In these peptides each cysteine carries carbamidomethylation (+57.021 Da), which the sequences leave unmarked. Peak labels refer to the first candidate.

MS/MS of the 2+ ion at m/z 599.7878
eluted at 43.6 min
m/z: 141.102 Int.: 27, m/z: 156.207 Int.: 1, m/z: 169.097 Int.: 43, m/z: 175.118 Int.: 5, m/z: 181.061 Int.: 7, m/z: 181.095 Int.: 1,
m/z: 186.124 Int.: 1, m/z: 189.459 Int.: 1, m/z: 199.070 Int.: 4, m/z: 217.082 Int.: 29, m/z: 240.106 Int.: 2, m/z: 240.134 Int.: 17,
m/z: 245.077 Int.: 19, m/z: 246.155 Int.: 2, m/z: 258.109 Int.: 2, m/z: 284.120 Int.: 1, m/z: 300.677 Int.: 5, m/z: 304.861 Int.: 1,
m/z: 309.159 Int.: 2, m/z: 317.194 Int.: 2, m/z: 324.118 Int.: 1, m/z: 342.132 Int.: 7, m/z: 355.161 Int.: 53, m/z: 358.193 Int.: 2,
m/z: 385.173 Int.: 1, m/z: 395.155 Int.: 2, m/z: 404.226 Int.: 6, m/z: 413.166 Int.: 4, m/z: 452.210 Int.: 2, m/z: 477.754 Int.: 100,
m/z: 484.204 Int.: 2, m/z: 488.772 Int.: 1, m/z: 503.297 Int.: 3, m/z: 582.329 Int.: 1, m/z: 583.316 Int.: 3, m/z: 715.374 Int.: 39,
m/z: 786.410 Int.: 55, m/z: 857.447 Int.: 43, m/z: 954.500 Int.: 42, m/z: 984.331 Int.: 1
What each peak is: y1 +R = 175.12, y2 +A = 246.16, y3 +A = 317.19, y4 +S = 404.23, y5 +V = 503.30, y6^2+ +P = 300.68, y7 +D = 715.37, y7^2+ = 358.19, y8 +A = 786.41, y9 +A = 857.45, y10 +P = 954.50, y10^2+ = 477.75, b2 +DE = 245.08, b3 +P = 342.13, b4 +A = 413.17, b5 +A = 484.20, y6-17 = 583.32, b3-18 = 324.12, b4-18 = 395.16, a2 = 217.08, a4 = 385.17, internal PA-28 = 141.10, internal PA = 169.10, internal PAA = 240.13, internal AAD = 258.11, internal PAAD = 355.16
Putative peptide: DEPAADPVSAAR
Probability correct: 99%
Molecular formula: C49H79N15O20; Precursor mass error: -1.3 ppm; Matched intensity: 95%; Bond coverage: 10 of 11; Source protein: Uncharacterized protein (BV898_07018, A0A1W0WUT3); Precursor neutral mass: 1197.561 Da

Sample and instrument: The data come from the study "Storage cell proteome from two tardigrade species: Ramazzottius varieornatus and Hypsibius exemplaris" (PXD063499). Organisms in this study: Ramazzottius varieornatus and Hypsibius exemplaris. Conditions of this sample: material: storage cells; treatment: starved 48 h. The sample was digested using trypsin. Recorded with HCD fragmentation (instrument: Orbitrap Exploris 480).